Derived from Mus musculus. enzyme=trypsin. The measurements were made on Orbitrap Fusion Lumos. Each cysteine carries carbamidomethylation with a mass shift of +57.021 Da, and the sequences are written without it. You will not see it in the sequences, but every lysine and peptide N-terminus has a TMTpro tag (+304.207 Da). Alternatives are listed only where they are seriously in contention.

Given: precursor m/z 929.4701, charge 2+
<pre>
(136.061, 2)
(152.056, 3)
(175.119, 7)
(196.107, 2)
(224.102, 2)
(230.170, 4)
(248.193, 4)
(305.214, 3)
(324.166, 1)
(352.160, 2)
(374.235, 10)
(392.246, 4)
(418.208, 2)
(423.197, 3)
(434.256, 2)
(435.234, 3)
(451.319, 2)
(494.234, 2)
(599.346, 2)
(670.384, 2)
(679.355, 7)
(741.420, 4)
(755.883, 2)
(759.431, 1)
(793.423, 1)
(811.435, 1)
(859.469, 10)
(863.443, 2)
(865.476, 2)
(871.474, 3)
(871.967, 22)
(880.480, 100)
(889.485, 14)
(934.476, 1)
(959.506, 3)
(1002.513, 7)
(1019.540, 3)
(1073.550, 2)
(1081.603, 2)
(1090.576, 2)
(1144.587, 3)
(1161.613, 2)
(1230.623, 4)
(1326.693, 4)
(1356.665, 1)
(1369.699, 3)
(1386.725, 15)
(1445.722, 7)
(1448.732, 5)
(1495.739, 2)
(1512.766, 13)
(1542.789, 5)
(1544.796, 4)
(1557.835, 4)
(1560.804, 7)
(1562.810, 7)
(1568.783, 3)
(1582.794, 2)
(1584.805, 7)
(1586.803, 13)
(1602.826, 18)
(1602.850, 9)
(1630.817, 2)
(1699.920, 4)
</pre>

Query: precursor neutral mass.
Subtract 1.00728 from the m/z and multiply the result by 2: 1856.926 Da.

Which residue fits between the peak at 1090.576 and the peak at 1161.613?
Taking the difference yields 71.037, in agreement with alanine (A), residue mass 71.037.

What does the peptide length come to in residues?
13 residues in total.

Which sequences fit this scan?
S[Phospho]PQAAPSRPFPYR
ID confidence: 0.99

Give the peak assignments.
175.119 (y1+), 305.214 (cleaved tag), 418.208 (y3-NH3+), 435.234 (y3+), 599.346 (b3-H3PO4+), 670.384 (b4-H3PO4+), 679.355 (y5+), 741.420 (b5-H3PO4+), 793.423 (b12-H3PO4++), 880.480 (p-H3PO4++), 1002.513 (y8-NH3+), 1019.540 (y8+), 1073.550 (y9-NH3+), 1081.603 (b8-H3PO4+), 1090.576 (y9+), 1144.587 (y10-NH3+), 1161.613 (y10+), 1369.699 (y12-NH3+), 1386.725 (y12+)

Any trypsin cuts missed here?
Missed cleavages: none.

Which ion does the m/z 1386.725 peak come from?
Assignment for m/z 1386.725: y12+, i.e. the last 12 residues (PQAAPSRPFPYR), charge 1+.

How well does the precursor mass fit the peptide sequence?
The mass error is -0.1 ppm, as the calculated m/z is 929.4702.

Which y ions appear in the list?
y1, y3, y5, y8, y9, y10 and y12.